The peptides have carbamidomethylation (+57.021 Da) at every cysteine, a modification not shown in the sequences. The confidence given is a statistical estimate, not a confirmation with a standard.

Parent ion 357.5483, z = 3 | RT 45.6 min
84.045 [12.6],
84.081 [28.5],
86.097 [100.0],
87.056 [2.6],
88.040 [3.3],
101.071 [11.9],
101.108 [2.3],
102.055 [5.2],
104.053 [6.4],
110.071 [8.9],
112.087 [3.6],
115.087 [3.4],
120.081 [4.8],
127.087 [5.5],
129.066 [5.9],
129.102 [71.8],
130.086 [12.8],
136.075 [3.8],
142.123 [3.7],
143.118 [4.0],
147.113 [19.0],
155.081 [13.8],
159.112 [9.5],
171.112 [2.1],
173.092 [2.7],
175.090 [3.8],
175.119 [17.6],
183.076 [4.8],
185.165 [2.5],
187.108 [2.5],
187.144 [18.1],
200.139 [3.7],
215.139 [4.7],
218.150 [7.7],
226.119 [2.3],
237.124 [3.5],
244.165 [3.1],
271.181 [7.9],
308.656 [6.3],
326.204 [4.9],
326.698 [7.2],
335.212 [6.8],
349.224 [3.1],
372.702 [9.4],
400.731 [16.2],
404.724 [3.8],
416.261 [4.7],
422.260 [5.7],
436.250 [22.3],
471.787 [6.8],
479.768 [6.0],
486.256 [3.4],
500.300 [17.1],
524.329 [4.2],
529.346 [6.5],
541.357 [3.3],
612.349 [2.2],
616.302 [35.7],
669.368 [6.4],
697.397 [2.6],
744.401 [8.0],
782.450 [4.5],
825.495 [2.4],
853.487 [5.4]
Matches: {"AGVVRQELAK": 0.99}
Modified residues: none
Elemental formula: C46H83N15O14
Monoisotopic mass: 1069.6244 Da
Mass error: -1.2 ppm
Intensity explained: 51%
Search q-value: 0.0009
Residues whose order the peaks leave open: V4-L8
Fragment annotation: imm(L/I) at 86.097, y1-H2O at 129.102, imm(K-NH3) at 84.081, y1 at 147.113, y9++ at 500.300, y1-NH3 at 130.086, imm(E-H2O) at 84.045, a2 at 101.071, y2 at 218.150, y8++ at 471.787, b2 at 129.066, y7++ at 422.260, b8 at 853.487, imm(E) at 102.055, a3 at 200.139, imm(R-NH3) at 112.087, y7-H2O at 825.495, imm(K) at 101.108

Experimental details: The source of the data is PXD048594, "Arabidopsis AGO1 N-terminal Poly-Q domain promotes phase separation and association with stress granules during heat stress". The sample under study is from Arabidopsis thaliana. Experimental condition: material: seedlings, GFP immunoprecipitate. Cleaved with trypsin. The experiment used Q Exactive Plus as its mass spectrometer.